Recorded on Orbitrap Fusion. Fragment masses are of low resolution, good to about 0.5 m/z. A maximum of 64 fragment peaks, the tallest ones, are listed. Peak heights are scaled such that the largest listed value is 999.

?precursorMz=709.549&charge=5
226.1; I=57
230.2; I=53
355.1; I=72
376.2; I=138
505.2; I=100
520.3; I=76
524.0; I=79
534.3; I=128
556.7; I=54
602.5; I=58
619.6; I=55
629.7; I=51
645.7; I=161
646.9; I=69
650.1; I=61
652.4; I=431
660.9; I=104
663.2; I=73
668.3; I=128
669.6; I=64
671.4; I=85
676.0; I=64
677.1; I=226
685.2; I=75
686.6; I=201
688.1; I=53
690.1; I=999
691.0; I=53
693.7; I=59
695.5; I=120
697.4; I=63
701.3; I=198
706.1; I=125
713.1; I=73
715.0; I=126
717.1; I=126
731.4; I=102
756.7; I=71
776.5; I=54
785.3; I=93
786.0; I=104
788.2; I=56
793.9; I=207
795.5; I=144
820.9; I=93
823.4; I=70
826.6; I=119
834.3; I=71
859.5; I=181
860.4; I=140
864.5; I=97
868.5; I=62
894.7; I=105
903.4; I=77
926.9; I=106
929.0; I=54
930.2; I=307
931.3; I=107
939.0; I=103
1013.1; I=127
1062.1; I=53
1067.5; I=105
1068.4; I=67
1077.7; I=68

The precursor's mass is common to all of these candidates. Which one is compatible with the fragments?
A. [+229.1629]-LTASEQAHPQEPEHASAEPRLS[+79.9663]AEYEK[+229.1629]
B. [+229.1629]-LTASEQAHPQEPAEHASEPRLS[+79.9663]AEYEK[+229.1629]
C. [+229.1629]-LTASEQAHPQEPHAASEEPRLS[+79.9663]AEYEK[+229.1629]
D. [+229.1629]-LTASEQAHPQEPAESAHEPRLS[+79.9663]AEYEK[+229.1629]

Choose D, [+229.1629]-LTASEQAHPQEPAESAHEPRLS[+79.9663]AEYEK[+229.1629].

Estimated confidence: confident
Peak annotations: y1 at 376.2, y2 at 505.2, b8++ at 534.3, y14+++ or y9-H3PO4++ at 652.4, y3 at 668.3, prec-H3PO4^5 at 690.1, y9++ at 701.3, prec-H2O^5 at 706.1, b18+++ at 715.0, b5 at 731.4, b13++ at 795.5, y19+++ at 826.6, y11++ at 834.3, y13-H3PO4++ at 864.5, y5 at 868.5, b15++ at 903.4, y14-H3PO4++ at 929.0, b16++ at 939.0, y16-H3PO4++ or y15++ at 1013.1, b8 at 1067.5, b8 iso1 at 1068.4, y17-H3PO4++ at 1077.7